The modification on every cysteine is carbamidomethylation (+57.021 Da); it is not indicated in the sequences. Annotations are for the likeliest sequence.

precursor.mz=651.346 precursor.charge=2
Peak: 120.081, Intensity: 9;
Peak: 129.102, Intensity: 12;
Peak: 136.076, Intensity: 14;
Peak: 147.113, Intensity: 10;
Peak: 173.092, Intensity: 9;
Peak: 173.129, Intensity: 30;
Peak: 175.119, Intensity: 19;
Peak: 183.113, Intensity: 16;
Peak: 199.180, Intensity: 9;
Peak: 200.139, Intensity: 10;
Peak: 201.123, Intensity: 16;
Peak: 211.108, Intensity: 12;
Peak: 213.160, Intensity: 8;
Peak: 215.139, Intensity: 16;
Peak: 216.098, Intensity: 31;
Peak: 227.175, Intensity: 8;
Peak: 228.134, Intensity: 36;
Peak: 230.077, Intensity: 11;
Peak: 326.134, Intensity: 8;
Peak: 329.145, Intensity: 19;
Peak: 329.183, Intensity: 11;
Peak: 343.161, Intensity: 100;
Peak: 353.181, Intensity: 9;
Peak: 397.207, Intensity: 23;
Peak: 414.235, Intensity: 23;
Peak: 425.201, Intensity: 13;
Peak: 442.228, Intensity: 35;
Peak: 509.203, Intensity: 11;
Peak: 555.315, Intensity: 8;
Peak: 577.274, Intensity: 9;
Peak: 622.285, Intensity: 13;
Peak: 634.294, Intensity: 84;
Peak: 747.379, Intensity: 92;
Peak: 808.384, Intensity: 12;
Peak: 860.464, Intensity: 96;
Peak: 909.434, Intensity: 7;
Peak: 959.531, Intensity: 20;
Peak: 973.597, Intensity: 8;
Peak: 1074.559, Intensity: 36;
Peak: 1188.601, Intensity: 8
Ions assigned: y1+ +R = 175.119 | y4+ +SWE = 577.274 | y5+ +G = 634.294 | y6+ +L = 747.379 | y7+ +I = 860.464 | y8+ +V = 959.531 | y9+ +D = 1074.559 | y10+ +N = 1188.601 | b2+ +LN = 228.134 | b3+ +D = 343.161 | b4+ +V = 442.228 | b5+ +I = 555.315 | b2-NH3+ = 211.108 | b3-NH3+ = 326.134 | b4-NH3+ = 425.201 | a2+ = 200.139 | a4+ = 414.235 | internal-IL-CO = 199.180 | internal-VI = 213.160 | internal-IL = 227.175 | internal-ND = 230.077 | internal-NDV = 329.145
Call: LNDVILGSWER
Match confidence: confident, 99%
Mods: none | Calculated mass: 1300.6776 Da | Explained intensity: 72% | Species: Psylliodes chrysocephalus | Residues the ladder does not order: S8-E10
Probable co-eluting peptide: SLPSVETLGCTSVICSDK (3+, m/z 651.65): y1+ = 147.113 | b2+ = 201.123 | y4+ = 509.203 | y5+ = 622.285 | y7+ = 808.384 | y8+ = 909.434

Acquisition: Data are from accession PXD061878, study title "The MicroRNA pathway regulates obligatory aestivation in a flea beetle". The sample comes from Psylliodes chrysocephalus. Conditions of this sample: material: whole body, adult females (pool of 4). Enzymatic digestion was performed using trypsin. Acquired on Q Exactive with HCD.